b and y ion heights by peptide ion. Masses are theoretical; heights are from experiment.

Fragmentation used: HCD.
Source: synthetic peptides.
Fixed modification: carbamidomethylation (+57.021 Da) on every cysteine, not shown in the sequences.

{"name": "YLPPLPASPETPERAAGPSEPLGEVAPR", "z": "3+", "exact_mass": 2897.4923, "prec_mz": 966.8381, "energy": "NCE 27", "productMz": [1311.680, 1263.662, 1263.153, 1214.627, 1208.627, 1166.609, 1158.085, 1151.605, 1109.559, 1074.040, 1031.018, 1030.524, 966.497, 917.476, 866.952, 839.466, 838.478, 810.425, 753.905, 628.341, 604.817, 584.344, 576.306, 471.260, 442.277, 419.743, 374.207, 343.209, 277.155, 272.172, 175.119], "rel_int": [34, 61, 42, 9, 2, 1, 100, 2, 6, 9, 17, 21, 4, 14, 6, 6, 12, 11, 6, 2, 2, 12, 1, 7, 9, 1, 7, 2, 38, 2, 1], "ion": ["y26^2+", "b12", "y25^2+", "y24^2+", "y12", "b11", "y23^2+", "y11", "y22^2+", "y21^2+", "b20^2+", "y20^2+", "b19^2+", "y18^2+", "y17^2+", "b8", "y8", "b15^2+", "y15^2+", "y6", "y12^2+", "b5", "y11^2+", "b4", "y4", "y8^2+", "b3", "y3", "b2", "y2", "y1"]}

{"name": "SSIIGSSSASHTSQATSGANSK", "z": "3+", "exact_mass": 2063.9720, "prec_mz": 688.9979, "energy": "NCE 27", "productMz": [1275.592, 1051.501, 950.454, 945.961, 889.419, 863.422, 832.877, 823.884, 804.366, 760.850, 751.858, 735.363, 717.334, 673.818, 664.326, 638.300, 594.784, 563.278, 476.246, 458.261, 401.239, 288.155, 234.145, 175.071, 147.113], "rel_int": [1, 2, 4, 6, 50, 2, 100, 12, 19, 11, 3, 4, 6, 2, 4, 3, 2, 3, 2, 2, 7, 21, 2, 4, 1], "ion": ["y13", "y11", "y10", "y20^2+", "y19^2+", "y9", "y18^2+", "b18^2+", "y17^2+", "y16^2+", "b16^2+", "y8", "y15^2+", "y14^2+", "y7", "y13^2+", "y12^2+", "y6", "y5", "b5", "b4", "b3", "y2", "b2", "y1"]}

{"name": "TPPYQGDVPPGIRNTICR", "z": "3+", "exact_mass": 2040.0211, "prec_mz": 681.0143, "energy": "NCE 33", "productMz": [970.494, 921.968, 873.441, 791.910, 727.880, 699.370, 663.324, 641.856, 592.322, 587.282, 543.795, 459.224, 296.160, 199.108, 175.119], "rel_int": [6, 100, 24, 29, 36, 6, 2, 64, 30, 1, 2, 2, 5, 20, 10], "ion": ["y17^2+", "y16^2+", "y15^2+", "y14^2+", "y13^2+", "y12^2+", "y5", "y11^2+", "y10^2+", "b5", "y9^2+", "b4", "b3", "b2", "y1"]}

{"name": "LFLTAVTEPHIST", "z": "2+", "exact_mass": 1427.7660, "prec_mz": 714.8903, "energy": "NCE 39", "productMz": [1168.621, 1055.537, 954.489, 883.452, 784.384, 683.336, 555.303, 554.293, 475.292, 457.241, 374.244, 261.160, 207.098], "rel_int": [2, 4, 5, 4, 7, 3, 10, 62, 3, 16, 6, 100, 2], "ion": ["y11", "y10", "y9", "y8", "y7", "y6", "b10^2+", "y5", "b4", "y4", "b3", "b2", "y2"]}

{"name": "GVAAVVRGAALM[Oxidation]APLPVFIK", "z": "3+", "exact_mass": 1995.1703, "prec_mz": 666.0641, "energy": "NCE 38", "productMz": [1183.662, 1031.596, 965.589, 920.547, 885.029, 884.560, 852.505, 849.510, 813.523, 799.976, 781.468, 750.442, 716.471, 653.409, 603.386, 506.334, 407.265, 398.240, 299.171, 260.197, 228.134, 204.136, 157.097, 147.113], "rel_int": [4, 8, 35, 10, 4, 24, 45, 4, 52, 5, 15, 5, 8, 8, 100, 6, 62, 7, 24, 24, 48, 3, 62, 32], "ion": ["b13", "y9", "b11", "y18^2+", "y17^2+", "y8", "b10", "y16^2+", "y7", "y15^2+", "b9", "y14^2+", "y6", "b7", "y5", "y4", "y3", "b5", "b4", "y2", "b3", "y3^2+", "b2", "y1"]}

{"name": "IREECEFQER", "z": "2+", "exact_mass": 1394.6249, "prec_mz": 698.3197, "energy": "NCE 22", "productMz": [1221.521, 1126.447, 964.419, 868.362, 817.351, 641.778, 579.289, 528.278, 270.192, 175.119], "rel_int": [78, 63, 41, 60, 79, 20, 70, 53, 22, 100], "ion": ["b9", "y8", "b7", "y6", "b6", "y9^2+", "y4", "b4", "b2", "y1"]}

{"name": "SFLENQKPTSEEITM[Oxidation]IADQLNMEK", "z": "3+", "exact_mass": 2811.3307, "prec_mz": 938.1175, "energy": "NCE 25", "productMz": [1935.937, 1503.733, 1333.620, 1309.613, 1289.622, 1269.099, 1208.565, 1146.557, 1061.530, 948.445, 877.408, 802.894, 752.370, 719.336, 695.828, 655.310, 634.323, 521.239, 407.196, 348.192, 276.155, 235.108, 147.113], "rel_int": [15, 25, 18, 31, 19, 18, 42, 15, 46, 100, 51, 43, 18, 20, 41, 15, 20, 25, 13, 14, 26, 23, 15], "ion": ["b17", "b13", "b23^2+", "y11", "y22^2+", "b22^2+", "y10", "b20^2+", "y9", "y8", "y7", "b14^2+", "b13^2+", "b6", "b12^2+", "y11^2+", "y5", "y4", "y3", "b3", "y2", "b2", "y1"]}

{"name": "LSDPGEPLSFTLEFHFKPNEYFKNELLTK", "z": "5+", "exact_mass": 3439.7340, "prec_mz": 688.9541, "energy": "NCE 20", "productMz": [1092.560, 1043.504, 1042.538, 1010.187, 954.504, 948.165, 915.814, 896.436, 885.975, 878.120, 849.109, 845.509, 812.441, 809.404, 800.086, 766.404, 748.393, 728.709, 696.320, 649.328, 636.672, 599.267, 578.324, 474.329, 470.225, 413.203, 316.150, 248.160, 201.123, 147.113], "rel_int": [1, 2, 1, 1, 1, 26, 9, 8, 2, 100, 41, 1, 2, 16, 43, 21, 3, 8, 31, 13, 1, 83, 2, 1, 11, 3, 18, 2, 19, 2], "ion": ["y17^2+", "b10", "y26^3+", "y25^3+", "y15^2+", "y23^3+", "y22^3+", "b9", "y14^2+", "y21^3+", "y20^3+", "y7", "y13^2+", "b8", "y19^3+", "y18^3+", "y12^2+", "y17^3+", "b7", "b17^3+", "y15^3+", "b6", "y9^2+", "y4", "b5", "b4", "b3", "y2", "b2", "y1"]}

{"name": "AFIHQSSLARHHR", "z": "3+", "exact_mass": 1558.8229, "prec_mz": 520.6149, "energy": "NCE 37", "productMz": [963.523, 671.366, 614.824, 597.314, 546.294, 482.265, 478.253, 449.237, 386.193, 312.178, 219.113, 175.119], "rel_int": [4, 43, 100, 8, 92, 37, 12, 11, 5, 4, 37, 67], "ion": ["y8", "y11^2+", "y10^2+", "b5", "y9^2+", "y8^2+", "b9^2+", "y3", "b7^2+", "y2", "b2", "y1"]}

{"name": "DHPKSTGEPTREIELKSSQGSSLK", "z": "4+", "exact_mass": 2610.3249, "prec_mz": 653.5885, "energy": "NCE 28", "productMz": [1067.553, 880.481, 845.923, 822.414, 793.405, 789.381, 787.087, 754.736, 724.860, 712.038, 706.373, 649.344, 638.859, 630.337, 606.983, 587.323, 517.796, 491.282, 461.254, 397.206, 260.197, 253.093, 147.113], "rel_int": [13, 5, 19, 4, 26, 24, 100, 12, 3, 6, 9, 79, 3, 5, 3, 9, 14, 4, 6, 3, 3, 70, 11], "ion": ["y20^2+", "y16^2+", "b15^2+", "b23^3+", "y8", "b14^2+", "y22^3+", "y21^3+", "b13^2+", "y20^3+", "y7", "y18^3+", "y12^2+", "y17^3+", "b16^3+", "y16^3+", "y10^2+", "y5", "y9^2+", "y8^2+", "y2", "b2", "y1"]}